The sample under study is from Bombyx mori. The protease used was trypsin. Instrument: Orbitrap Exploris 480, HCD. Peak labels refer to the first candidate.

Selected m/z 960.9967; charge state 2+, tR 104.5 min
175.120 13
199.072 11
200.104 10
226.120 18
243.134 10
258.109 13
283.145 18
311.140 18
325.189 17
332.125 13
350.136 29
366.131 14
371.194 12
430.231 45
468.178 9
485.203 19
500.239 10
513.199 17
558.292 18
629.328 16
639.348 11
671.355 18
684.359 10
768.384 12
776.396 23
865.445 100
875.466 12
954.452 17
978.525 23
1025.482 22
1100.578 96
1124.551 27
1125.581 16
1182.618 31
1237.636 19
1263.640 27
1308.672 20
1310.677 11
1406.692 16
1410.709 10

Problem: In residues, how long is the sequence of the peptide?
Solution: Its length is 17 residues.

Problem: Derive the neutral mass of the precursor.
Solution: By the relation M = (m/z − 1.00728) × 2, M is 1919.979 Da.

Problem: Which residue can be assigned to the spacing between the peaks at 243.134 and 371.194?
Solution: The interval measures 128.060 and matches glutamine (Q), residue mass 128.059.

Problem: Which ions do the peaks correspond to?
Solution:
y6 768.384
y8 +AD 954.452
y9 +A 1025.482
y10 +V 1124.551
y11 +I 1237.636
y12 +A 1308.672
b2 +IE 243.134
b3 +Q 371.194
b4 +E 500.239
b6 +LA 684.359

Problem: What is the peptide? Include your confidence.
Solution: IEQELAIVAADYDEITK
P(correct): 99%
Likely also present: FSDYFYPQVFAGAPADK [z=2] - b3 350.136, y4 430.231, b4 513.199, y6 558.292, y7 629.328, y8 776.396, y9 875.466, y11 1100.578, y12 1263.640, y13 1410.709